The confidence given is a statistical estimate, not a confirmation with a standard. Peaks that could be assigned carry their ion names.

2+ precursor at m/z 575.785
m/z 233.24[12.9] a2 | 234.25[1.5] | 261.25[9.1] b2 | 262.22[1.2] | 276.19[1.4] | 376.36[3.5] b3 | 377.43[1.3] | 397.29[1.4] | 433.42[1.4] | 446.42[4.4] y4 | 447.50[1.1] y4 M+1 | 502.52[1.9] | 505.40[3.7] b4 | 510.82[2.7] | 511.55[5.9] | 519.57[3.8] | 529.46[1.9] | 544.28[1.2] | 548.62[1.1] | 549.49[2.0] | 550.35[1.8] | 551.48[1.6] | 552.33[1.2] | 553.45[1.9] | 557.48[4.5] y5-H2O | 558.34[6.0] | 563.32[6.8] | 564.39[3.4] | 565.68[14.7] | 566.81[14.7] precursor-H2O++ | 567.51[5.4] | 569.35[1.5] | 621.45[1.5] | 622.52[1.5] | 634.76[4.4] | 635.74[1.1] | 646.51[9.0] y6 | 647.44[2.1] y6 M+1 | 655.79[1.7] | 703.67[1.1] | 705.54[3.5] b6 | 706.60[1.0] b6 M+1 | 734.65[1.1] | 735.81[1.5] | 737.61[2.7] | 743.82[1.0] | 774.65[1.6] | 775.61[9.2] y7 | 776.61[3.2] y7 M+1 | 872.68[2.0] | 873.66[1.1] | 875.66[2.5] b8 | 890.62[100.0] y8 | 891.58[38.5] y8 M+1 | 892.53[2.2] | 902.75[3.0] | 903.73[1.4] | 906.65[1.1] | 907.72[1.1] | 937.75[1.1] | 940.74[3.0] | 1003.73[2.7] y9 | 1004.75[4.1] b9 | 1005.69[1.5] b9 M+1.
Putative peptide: FIDEAEGLEK
Est. probability: 99%
Other contenders: none
Modified residues: none
Intensity explained: 68%
Cleavages seen: 7 of 9
Precursor neutral mass: 1149.555 Da

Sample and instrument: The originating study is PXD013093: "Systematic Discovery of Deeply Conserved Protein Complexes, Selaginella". The analysed material came from Selaginella moellendorffii. Conditions of this sample: run type: fraction series; material: green tissue; extract: native protein extract, size exclusion chromatography; fraction: SEC fraction 20. The sample was digested using trypsin. MS/MS acquired on Orbitrap Fusion Lumos. Fragment tolerance: 0.5 m/z.